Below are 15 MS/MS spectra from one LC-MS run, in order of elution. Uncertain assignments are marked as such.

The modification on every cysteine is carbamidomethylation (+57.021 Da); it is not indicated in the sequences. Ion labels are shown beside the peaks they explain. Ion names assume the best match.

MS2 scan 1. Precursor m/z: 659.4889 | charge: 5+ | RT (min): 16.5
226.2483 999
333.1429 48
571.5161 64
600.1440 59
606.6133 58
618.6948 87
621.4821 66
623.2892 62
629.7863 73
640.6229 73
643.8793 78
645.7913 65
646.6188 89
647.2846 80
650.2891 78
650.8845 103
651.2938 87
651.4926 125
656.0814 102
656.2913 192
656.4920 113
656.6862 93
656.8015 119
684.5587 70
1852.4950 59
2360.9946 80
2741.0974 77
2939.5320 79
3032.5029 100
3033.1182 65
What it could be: no confident match

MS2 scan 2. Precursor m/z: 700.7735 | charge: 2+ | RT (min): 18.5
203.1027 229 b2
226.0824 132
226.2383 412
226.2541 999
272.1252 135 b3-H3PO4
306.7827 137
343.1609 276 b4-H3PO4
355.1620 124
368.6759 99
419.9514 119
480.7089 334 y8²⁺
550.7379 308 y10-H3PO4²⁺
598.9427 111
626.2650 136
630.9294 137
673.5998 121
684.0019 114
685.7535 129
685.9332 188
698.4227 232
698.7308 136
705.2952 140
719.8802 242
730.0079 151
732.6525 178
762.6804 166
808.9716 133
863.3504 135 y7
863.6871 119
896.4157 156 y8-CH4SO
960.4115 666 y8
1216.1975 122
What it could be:
1) TTS(ph)APPNM(ox)DDQK: probable
Mods: phosphorylation on S3 and oxidation on M8
Theoretical neutral mass: 1399.5327 Da
Residues whose order the peaks leave open: S3-A4, P6-K12

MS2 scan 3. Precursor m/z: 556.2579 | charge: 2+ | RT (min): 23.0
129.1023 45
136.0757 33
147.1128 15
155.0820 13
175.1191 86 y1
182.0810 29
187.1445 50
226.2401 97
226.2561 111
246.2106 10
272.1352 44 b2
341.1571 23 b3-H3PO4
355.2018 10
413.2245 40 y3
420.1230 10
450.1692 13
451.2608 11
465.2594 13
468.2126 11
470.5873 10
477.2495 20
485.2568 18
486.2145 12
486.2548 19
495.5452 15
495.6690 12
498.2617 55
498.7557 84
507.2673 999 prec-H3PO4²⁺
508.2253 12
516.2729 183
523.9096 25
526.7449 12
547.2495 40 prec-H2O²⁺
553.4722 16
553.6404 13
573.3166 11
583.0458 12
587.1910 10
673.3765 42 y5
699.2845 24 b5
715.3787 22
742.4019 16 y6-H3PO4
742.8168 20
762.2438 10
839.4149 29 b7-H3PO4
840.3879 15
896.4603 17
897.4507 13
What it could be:
1) RDS(ph)FITHR: uncertain

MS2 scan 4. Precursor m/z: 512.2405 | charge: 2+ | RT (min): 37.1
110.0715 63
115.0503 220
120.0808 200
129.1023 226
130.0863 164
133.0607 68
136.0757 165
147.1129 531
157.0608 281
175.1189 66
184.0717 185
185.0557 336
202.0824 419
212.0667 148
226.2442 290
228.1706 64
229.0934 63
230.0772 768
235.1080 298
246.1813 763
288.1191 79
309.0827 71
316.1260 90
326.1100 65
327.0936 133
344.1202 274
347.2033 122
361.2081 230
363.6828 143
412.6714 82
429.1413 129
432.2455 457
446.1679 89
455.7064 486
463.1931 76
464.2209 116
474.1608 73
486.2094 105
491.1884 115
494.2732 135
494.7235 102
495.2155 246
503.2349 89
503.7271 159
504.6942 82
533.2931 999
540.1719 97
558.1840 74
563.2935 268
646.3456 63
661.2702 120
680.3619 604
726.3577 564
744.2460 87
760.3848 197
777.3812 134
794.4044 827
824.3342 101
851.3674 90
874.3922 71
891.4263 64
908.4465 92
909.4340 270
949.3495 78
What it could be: unassigned

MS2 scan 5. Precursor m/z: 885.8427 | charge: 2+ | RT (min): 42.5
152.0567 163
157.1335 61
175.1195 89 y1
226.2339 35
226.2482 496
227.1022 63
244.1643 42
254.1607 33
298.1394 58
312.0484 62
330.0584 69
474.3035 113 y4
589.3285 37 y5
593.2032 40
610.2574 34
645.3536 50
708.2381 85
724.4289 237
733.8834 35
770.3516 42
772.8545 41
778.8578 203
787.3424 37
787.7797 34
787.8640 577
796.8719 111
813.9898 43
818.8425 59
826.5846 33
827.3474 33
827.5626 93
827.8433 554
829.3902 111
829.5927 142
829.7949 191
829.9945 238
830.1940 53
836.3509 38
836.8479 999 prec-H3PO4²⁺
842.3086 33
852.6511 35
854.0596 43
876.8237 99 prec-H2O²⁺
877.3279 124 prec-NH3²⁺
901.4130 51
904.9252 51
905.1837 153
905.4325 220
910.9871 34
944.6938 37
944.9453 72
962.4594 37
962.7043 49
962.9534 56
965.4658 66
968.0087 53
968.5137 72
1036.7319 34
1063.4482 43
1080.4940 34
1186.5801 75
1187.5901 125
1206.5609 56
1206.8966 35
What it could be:
1) MMEET(ph)VET(ph)ADSVIR: outside chance

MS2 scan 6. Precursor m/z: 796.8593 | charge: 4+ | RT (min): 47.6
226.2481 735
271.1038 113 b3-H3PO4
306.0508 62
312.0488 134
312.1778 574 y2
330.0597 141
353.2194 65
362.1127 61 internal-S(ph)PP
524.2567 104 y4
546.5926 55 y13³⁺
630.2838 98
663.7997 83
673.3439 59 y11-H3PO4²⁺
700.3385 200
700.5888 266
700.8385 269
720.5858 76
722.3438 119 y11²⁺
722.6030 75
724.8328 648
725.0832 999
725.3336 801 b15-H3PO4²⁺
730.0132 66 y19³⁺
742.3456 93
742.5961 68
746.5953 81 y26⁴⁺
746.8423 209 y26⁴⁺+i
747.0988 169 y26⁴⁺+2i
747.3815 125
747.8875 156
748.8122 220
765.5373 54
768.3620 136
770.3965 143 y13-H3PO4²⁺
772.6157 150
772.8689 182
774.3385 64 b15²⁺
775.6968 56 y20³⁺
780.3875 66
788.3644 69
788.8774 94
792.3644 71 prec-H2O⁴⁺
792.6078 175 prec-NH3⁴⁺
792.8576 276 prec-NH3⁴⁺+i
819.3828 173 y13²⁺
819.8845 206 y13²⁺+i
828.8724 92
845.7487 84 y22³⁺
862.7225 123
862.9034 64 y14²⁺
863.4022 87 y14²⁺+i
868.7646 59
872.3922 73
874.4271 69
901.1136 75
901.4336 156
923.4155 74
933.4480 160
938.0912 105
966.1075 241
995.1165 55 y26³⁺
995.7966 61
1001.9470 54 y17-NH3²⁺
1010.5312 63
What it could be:
1) NSS(ph)PPSPLHPAASHSPPPPQPYRT(ph)PDHR: outside chance
2) NSSPPS(ph)PLHPAASHSPPPPQPYRT(ph)PDHR: outside chance
3) NSSPPSPLHPAAS(ph)HSPPPPQPYRT(ph)PDHR: outside chance
4) NS(ph)SPPSPLHPAASHSPPPPQPYRT(ph)PDHR: outside chance
Positional isomers that this scan does not fully resolve.

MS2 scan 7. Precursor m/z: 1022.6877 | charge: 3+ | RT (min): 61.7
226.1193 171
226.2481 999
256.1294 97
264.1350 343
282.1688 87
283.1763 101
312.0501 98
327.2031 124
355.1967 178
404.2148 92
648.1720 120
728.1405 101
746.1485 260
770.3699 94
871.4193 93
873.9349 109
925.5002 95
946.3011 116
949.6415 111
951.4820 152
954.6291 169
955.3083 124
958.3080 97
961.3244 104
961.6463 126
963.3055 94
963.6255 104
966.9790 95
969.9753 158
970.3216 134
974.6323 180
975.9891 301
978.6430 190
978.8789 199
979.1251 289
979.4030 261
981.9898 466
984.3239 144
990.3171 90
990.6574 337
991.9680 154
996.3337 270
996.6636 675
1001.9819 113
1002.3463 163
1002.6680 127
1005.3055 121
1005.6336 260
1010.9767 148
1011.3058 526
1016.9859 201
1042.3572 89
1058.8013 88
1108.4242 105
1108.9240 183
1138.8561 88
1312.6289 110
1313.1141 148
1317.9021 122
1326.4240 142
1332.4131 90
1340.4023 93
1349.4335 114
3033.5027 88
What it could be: no peptide assigned

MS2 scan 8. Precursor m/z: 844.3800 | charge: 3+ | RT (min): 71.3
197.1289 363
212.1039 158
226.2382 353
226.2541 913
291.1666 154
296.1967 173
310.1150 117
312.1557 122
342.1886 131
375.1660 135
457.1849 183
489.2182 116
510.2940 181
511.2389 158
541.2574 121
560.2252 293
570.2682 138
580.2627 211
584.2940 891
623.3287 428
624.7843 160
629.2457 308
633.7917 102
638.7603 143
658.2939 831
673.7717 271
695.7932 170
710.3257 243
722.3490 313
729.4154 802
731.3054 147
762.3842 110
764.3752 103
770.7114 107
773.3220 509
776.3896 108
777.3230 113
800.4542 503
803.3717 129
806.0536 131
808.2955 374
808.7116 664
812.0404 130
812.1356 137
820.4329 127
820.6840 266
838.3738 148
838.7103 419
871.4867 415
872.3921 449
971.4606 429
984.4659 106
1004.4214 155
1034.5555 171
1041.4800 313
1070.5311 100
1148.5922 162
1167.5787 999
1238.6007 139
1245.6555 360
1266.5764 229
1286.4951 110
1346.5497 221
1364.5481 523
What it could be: unidentified

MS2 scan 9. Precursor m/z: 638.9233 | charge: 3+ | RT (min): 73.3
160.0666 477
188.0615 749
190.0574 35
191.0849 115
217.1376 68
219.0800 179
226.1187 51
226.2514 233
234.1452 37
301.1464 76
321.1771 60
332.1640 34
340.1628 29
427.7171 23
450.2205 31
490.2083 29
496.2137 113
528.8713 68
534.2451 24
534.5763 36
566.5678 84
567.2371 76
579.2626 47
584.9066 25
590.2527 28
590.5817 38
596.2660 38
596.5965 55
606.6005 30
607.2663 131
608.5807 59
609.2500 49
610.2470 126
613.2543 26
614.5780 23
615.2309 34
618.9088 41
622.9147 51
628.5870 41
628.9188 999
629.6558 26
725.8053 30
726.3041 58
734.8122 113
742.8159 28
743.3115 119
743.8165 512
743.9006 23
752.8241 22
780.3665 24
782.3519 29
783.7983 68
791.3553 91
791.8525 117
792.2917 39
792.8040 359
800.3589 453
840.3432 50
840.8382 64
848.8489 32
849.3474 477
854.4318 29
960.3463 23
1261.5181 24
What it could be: unknown

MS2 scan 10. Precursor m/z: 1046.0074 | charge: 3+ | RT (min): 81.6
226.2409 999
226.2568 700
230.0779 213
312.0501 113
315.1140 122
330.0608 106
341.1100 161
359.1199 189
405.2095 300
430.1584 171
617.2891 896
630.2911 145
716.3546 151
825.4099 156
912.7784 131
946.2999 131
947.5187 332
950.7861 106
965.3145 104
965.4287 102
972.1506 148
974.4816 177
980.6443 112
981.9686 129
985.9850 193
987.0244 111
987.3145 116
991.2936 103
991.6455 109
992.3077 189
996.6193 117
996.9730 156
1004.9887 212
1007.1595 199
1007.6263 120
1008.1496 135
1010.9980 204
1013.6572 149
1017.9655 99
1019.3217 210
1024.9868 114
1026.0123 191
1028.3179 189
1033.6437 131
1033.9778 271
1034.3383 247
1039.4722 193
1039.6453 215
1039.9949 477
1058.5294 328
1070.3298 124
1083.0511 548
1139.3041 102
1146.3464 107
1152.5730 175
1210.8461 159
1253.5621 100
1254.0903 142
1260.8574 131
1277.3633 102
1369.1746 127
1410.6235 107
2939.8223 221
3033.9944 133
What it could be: none found

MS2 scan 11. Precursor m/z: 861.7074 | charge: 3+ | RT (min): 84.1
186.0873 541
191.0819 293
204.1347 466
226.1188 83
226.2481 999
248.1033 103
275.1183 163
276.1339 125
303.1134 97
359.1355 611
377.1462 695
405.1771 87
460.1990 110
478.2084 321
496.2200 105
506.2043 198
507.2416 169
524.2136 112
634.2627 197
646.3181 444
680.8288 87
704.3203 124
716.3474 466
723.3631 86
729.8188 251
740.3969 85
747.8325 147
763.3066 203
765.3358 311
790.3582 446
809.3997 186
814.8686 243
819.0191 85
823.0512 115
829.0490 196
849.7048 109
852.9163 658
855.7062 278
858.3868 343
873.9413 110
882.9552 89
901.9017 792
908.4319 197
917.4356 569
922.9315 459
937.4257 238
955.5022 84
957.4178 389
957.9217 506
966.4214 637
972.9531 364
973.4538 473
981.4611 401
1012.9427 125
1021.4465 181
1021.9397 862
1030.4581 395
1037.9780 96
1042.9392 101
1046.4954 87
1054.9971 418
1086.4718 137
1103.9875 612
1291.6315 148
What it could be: no peptide assigned

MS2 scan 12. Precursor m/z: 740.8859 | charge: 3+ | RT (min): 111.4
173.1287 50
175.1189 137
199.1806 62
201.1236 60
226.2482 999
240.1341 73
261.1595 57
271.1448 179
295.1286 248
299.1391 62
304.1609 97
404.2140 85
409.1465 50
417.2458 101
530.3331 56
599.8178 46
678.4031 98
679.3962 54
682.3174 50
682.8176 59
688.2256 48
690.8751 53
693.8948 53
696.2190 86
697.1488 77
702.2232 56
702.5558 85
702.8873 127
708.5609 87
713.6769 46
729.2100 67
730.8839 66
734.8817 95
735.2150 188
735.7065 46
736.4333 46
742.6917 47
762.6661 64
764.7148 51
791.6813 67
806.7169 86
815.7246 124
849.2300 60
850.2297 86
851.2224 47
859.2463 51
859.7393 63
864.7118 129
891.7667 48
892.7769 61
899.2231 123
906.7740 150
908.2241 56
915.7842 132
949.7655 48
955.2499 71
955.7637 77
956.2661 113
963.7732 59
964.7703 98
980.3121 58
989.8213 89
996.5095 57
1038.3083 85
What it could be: no reliable match

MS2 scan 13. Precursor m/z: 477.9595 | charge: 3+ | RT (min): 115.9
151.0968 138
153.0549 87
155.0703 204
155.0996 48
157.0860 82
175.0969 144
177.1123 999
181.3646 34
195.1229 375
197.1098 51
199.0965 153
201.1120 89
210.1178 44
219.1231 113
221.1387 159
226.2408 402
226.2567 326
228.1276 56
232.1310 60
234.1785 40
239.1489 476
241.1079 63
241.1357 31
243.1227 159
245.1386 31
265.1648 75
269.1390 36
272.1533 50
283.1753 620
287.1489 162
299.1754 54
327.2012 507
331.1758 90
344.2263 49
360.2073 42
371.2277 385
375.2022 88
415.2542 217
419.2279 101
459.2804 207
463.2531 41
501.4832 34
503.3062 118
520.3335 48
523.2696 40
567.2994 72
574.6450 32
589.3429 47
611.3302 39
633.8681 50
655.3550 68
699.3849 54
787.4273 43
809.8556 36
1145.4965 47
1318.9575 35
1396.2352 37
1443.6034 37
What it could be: not identified

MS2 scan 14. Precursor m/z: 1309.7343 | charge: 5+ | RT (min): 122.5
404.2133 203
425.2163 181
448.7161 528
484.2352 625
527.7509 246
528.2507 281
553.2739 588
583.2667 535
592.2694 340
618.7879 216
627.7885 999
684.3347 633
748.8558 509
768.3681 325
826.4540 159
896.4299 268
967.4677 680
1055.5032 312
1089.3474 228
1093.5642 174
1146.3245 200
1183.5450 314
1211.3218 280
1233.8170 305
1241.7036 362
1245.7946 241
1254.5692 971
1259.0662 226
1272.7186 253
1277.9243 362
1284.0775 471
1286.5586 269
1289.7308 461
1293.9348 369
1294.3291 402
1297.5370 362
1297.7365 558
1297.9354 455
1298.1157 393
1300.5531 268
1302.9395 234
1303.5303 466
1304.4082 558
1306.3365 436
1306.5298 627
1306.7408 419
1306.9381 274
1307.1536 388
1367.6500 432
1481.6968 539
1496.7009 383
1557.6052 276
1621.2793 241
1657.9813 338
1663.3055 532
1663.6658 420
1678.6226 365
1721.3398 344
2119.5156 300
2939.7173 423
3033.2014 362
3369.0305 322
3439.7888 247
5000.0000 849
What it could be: not identified

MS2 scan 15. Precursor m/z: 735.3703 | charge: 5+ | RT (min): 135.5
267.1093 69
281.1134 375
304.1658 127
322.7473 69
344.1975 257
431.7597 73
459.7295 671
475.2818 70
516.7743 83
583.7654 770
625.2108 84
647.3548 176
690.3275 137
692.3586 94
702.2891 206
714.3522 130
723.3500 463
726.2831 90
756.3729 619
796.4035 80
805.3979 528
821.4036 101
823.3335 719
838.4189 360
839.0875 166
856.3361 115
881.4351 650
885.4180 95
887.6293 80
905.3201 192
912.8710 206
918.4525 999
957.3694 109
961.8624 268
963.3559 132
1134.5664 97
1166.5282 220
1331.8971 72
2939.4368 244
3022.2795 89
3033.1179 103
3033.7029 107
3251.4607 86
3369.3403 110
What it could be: unassigned

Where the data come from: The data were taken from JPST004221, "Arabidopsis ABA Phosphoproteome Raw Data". Origin (species): Arabidopsis thaliana. Conditions of this sample: strain: Col-0; genotype: wild type; material: shoot; treatment: abscisic acid (ABA); dose: 50 µM; time: 90 min; extract: phosphopeptide enrichment (HAMMOC). Proteolysis: trypsin. How were the spectra acquired? On Q Exactive, using HCD.